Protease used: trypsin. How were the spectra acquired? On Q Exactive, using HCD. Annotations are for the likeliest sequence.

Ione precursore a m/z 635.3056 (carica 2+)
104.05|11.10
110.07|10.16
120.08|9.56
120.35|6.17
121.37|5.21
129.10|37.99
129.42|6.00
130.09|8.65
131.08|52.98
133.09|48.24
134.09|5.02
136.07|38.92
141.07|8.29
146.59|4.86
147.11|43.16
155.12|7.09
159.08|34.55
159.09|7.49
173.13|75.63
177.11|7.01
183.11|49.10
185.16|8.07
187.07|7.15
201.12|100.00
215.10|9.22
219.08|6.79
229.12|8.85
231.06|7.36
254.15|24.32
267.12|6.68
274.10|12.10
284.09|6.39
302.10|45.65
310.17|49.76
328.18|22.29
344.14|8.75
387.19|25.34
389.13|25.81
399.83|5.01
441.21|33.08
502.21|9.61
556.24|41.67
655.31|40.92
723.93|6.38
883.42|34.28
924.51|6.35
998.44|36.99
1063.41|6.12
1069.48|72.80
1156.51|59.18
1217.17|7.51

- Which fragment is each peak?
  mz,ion
147.11,y1 +K
310.17,y2 +Y
441.21,y3 +M
556.24,y4 +D
655.31,y5 +V
883.42,y7 +DI
998.44,y8 +D
1069.48,y9 +A
1156.51,y10 +S
201.12,b2 +IS
387.19,b4 +AD
502.21,b5 +D
129.10,y1-H2O
130.09,y1-NH3
183.11,b2-H2O
254.15,b3-H2O
173.13,a2
131.08,int SA-CO
141.07,int SA-H2O
159.08,int SA
187.07,int AD
215.10,int VD
229.12,int DI
231.06,int DD
274.10,int SAD
302.10,int ADD
328.18,int DIV
344.14,int DDI
389.13,int SADD
104.05,imm. M
136.07,imm. Y

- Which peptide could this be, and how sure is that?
  * ISADDIVDMYK	0.99

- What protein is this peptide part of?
  Large ribosomal subunit protein uL18 (bma-rpl-5, A0A0I9N4S6), residues 229 to 239.